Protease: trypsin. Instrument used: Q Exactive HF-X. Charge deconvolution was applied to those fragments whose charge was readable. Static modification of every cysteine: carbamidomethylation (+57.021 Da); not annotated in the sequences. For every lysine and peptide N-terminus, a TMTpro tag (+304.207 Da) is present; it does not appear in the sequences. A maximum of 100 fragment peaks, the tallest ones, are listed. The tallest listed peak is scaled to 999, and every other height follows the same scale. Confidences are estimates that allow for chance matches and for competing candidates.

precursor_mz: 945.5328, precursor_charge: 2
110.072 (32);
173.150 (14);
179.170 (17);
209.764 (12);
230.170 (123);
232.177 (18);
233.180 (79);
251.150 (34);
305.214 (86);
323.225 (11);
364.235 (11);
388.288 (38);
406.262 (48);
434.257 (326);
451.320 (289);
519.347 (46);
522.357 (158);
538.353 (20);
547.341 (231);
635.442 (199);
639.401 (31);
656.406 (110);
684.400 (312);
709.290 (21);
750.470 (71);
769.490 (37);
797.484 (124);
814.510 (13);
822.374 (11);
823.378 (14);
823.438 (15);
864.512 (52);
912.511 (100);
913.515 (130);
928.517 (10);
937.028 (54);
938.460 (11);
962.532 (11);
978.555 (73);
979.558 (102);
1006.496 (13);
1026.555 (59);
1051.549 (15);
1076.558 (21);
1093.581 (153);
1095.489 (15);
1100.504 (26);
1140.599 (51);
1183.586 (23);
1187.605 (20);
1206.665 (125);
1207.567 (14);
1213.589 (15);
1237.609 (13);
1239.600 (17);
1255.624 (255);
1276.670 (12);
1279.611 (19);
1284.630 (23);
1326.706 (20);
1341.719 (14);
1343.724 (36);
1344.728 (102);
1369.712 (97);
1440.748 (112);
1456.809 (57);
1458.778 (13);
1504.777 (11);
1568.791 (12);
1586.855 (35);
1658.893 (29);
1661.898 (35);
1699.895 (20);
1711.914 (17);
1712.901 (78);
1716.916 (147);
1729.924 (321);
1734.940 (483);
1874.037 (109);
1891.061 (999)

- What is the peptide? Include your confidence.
    ELHLDNNDLAK (almost certain)

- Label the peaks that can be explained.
  110.072 imm. H, 251.150 int(LH), 305.214 intact tag, 364.235 int(LHL), 406.262 a1, 434.257 b1, 451.320 y1, 519.347 a2, 522.357 y2, 547.341 b2, 635.442 y3, 656.406 a3, 684.400 b3, 750.470 y4, 769.490 a4, 797.484 b4, 864.512 y5, 912.511 b5, 937.028 precursor-NH3(2+), 978.555 y6, 1026.555 b6, 1076.558 y7-NH3, 1093.581 y7, 1140.599 b7, 1206.665 y8, 1237.609 b8-H2O, 1255.624 b8, 1326.706 y9-NH3, 1343.724 y9, 1456.809 y10